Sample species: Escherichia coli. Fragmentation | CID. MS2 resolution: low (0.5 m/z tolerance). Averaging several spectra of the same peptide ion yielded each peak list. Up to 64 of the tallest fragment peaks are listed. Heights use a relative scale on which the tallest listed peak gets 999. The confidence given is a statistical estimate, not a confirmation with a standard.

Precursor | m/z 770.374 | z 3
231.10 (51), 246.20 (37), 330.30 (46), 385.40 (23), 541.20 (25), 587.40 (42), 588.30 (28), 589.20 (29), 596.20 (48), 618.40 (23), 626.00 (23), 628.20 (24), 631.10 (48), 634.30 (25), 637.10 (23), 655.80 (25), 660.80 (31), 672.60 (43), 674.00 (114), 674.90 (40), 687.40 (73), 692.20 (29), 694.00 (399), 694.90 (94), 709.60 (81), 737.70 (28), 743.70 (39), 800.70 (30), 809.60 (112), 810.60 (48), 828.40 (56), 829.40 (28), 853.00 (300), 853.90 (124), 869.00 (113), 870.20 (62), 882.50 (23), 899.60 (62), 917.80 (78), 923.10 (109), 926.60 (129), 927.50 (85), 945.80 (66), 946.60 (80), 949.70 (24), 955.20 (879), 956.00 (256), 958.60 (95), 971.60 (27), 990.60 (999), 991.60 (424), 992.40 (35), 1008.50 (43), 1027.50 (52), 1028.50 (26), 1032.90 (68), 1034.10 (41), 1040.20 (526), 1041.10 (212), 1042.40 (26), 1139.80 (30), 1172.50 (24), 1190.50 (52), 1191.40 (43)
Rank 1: TEVAGM(+15.99)SVTAGVYGAAGHSSVDVK (0.99)
Modifications: oxidation on M6
Calculated monoisotopic mass: 2308.1005 Da
Matched intensity: 59%
Protein match: Antigen 43 (flu, P39180)
Position in protein: 785-808
Taxon: Escherichia coli
Order not shown by the fragments: T1-E2, V8-T9, G11-V12, G14-A15, G17-H18, S19-D22, V23-K24
What each peak is: 231.10: b2, 246.20: y2, 330.30: b3, 634.30: y6, 674.00: y14²⁺, 692.20: b7, 694.00: y22³⁺, 709.60: y15²⁺, 809.60: y17²⁺, 828.40: y8, 829.40: y8+i, 853.00: y18²⁺, 899.60: y9, 926.60: y19²⁺, 955.20: y20²⁺, 990.60: y21²⁺, 1027.50: y11, 1028.50: y11+i, 1040.20: y22²⁺, 1190.50: y12, 1191.40: y12+i